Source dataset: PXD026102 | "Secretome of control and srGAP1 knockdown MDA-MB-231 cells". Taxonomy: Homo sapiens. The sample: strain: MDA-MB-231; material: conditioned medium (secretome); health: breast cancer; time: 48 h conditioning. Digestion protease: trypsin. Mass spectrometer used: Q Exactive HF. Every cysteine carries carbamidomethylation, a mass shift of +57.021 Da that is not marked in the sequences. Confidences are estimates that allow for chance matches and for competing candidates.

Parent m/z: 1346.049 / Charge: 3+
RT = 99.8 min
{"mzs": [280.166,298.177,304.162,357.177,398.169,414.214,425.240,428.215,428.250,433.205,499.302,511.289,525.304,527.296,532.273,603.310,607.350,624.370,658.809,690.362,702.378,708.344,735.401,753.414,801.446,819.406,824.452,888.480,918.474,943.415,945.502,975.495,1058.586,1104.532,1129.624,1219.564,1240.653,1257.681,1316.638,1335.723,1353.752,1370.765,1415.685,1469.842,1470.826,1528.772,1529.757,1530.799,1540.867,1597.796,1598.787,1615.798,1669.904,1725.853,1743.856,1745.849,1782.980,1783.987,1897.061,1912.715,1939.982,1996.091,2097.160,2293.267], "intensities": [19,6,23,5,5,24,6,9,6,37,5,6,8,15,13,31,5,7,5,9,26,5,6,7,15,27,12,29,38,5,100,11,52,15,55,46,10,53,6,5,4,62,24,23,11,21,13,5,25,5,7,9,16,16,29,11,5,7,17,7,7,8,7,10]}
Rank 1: LYHLYEVGEDPVLSQPVTVNLEAVLQALGSVVAVEER [confident]
Mods: none
Calculated mass: 4035.1205 Da
Intensity explained: 87%
Bond coverage: 29 of 36
Protein: Epididymis-specific alpha-mannosidase (MAN2B2, Q9Y2E5)
Location: 917-953
Protein's organism: Homo sapiens
Residues the ladder does not order: L1-H3, P16-V17, T18-L21, E36-R37
Annotation: y2 (304.162); y3 (433.205); y4 (532.273); y5 (603.310); y6 (702.378); y7 (801.446); y8 (888.480); y9 (945.502); y10 (1058.586); y11 (1129.624); y12 (1257.681); y13 (1370.765); y14 (1469.842); y15 (1540.867); y16 (1669.904); y20 (2097.160); y22 (2293.267); b3 (414.214); b4 (527.296); b5 (690.362); b6 (819.406); b7 (918.474); b8 (975.495); b9 (1104.532); b10 (1219.564); b11++ (658.809); b12 (1415.685); b12++ (708.344); b13 (1528.772); b14 (1615.798); b15 (1743.856); b17 (1939.982); y12-NH3 (1240.653); b14-H2O (1597.796); b15-H2O (1725.853); a4 (499.302); internal PVT-H2O (280.166); internal PVT (298.177); internal NLE (357.177); internal DPVL (425.240); internal NLEA (428.215); internal VLSQ (428.250); internal PVTVN (511.289); internal PVLSQ (525.304); internal PVTVNL (624.370); b14-H2O M+1 (1598.787)